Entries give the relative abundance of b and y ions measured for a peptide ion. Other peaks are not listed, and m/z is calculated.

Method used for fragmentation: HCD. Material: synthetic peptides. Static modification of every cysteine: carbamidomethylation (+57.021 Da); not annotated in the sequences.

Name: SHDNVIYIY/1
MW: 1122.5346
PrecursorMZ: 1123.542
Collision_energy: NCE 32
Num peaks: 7
225.098 29 b2
340.125 22 b3
454.168 47 b4
553.237 100 b5
666.321 51 b6
829.384 33 b7
942.468 14 b8

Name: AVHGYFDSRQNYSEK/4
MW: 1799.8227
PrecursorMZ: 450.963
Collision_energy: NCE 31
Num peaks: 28
147.113 36 y1
171.113 4 b2
263.629 3 y4++
276.155 10 y2
308.172 18 b3
363.187 42 y3
365.193 30 b4
395.680 4 b7++
425.198 1 y10+++
462.730 5 y7++
506.246 94 y8++
509.232 2 b13+++
517.246 5 b9++
526.251 10 y4
528.257 36 b5
544.246 15 y13+++
563.760 100 y9++
577.269 4 y14+++
581.275 12 b10++
637.294 15 y10++
638.297 23 b11++
640.294 4 y5
675.325 9 b6
718.826 1 y11++
719.829 2 b12++
747.336 10 y12++
768.352 2 y6
790.352 4 b7

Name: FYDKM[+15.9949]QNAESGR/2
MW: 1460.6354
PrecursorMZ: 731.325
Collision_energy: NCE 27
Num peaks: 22
175.119 4 y1
232.140 9 y2
311.139 17 b2
319.172 36 y3
426.166 28 b3
448.215 22 y4
518.746 74 y9++
519.252 46 y5
554.261 18 b4
576.259 100 y10++
633.295 33 y6
657.791 34 y11++
701.296 16 b5
761.354 49 y7
829.355 11 b6
908.389 70 y8
943.398 6 b7
1014.435 7 b8
1036.484 11 y9
1143.478 13 b9
1151.511 29 y10
1287.531 3 b11

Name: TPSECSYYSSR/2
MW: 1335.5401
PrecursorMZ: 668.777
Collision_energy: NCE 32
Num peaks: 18
175.119 6 y1
199.108 28 b2
262.151 5 y2
286.140 9 b3
349.183 17 y3
415.182 10 b4
461.690 5 y7++
512.246 24 y4
569.727 2 y9++
575.213 3 b5
618.253 100 y10++
662.245 1 b6
675.310 22 y5
762.342 44 y6
922.372 60 y7
1051.415 34 y8
1138.447 74 y9
1235.500 5 y10

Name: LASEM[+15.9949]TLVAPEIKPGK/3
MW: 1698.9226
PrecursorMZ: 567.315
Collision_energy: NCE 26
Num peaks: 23
185.128 21 b2
272.160 2 b3
301.187 10 y3
384.734 100 y7++
420.253 27 y8++
429.282 6 y4
469.787 3 y9++
542.366 9 y5
576.853 4 y11++
649.286 14 b6
650.371 8 y12++
671.409 6 y6
714.892 5 y13++
758.408 56 y14++
762.370 29 b7
768.461 87 y7
793.927 25 y15++
839.499 31 y8
861.439 17 b8
932.476 5 b9
938.567 19 y9
1051.651 2 y10
1152.699 2 y11

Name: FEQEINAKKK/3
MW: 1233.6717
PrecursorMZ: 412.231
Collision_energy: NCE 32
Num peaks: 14
147.113 82 y1
275.208 69 y2
277.118 33 b2
294.695 9 y5++
351.237 13 y6++
403.303 26 y3
405.177 10 b3
474.340 42 y4
479.788 10 y8++
534.219 12 b4
544.309 13 y9++
588.383 100 y5
701.467 51 y6
830.509 49 y7

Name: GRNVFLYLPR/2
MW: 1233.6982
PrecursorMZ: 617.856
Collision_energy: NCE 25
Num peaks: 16
175.119 38 y1
214.130 40 b2
272.172 38 y2
328.173 12 b3
385.256 18 y3
427.241 10 b4
482.274 11 b8++
548.319 26 y4
661.403 32 y5
687.394 12 b6
808.472 50 y6
850.457 31 b7
907.540 21 y7
963.541 100 b8
1021.583 67 y8
1060.594 12 b9

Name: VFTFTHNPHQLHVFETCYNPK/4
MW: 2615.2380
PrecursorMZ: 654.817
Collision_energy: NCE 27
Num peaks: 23
147.113 3 y1
244.166 14 y2
247.144 21 b2
487.246 5 b12+++
590.619 2 y14+++
612.306 2 b15+++
647.798 7 y10++
674.320 9 y16+++
681.302 5 y5
708.002 12 y17+++
730.365 19 b12++
757.025 17 y18+++
779.899 3 b13++
782.350 9 y6
790.708 100 y19+++
836.899 3 y13++
839.730 40 y20+++
885.425 19 y14++
911.393 10 y7
917.955 2 b15++
942.446 7 y15++
1058.461 16 y8
1061.500 2 y17++

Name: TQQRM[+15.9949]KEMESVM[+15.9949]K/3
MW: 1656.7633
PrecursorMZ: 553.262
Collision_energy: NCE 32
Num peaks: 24
147.113 44 y1
230.114 71 b2
294.148 45 y2
358.172 5 b3
370.669 6 y6++
393.217 8 y3
395.205 15 b6++
459.727 44 b7++
480.249 31 y4
499.238 6 y8++
525.247 16 b8++
572.756 4 y9++
589.768 16 b9++
609.291 29 y5
633.284 29 b10++
661.309 11 b5
682.818 100 b11++
714.836 45 y11++
740.332 39 y6
756.336 9 b12++
778.865 7 y12++
789.404 7 b6
869.374 19 y7
918.446 4 b7

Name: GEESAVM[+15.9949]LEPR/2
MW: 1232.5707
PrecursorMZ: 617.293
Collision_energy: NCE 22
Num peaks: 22
175.119 3 y1
187.071 50 b2
272.172 100 y2
316.114 25 b3
380.705 5 y6++
401.214 44 y3
403.146 12 b4
416.223 3 y7++
459.739 9 y8++
474.183 24 b5
514.298 31 y4
524.261 43 y9++
573.251 21 b6
588.782 2 y10++
661.334 73 y5
720.287 12 b7
760.402 81 y6
831.439 35 y7
833.371 19 b8
918.471 55 y8
962.414 34 b9
1047.514 21 y9